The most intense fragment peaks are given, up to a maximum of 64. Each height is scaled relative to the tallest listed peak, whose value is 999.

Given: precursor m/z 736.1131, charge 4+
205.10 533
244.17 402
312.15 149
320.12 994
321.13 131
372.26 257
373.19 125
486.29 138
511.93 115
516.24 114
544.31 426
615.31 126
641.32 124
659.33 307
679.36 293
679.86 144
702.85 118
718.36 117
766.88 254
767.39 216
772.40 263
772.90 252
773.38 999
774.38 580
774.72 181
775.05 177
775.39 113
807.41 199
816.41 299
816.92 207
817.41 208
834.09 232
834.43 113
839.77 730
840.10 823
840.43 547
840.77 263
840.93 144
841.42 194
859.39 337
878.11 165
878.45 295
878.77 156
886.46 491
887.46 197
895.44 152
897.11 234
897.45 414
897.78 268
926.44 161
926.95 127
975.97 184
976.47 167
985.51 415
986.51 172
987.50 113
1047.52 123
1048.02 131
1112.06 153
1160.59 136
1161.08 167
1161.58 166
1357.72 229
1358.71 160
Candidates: unknown
Observed mass: 2940.423 Da

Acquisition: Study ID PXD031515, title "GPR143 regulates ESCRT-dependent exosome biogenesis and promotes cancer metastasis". Sample species: Homo sapiens. Instrument: Q Exactive. MS2 resolution: low (0.5 m/z tolerance).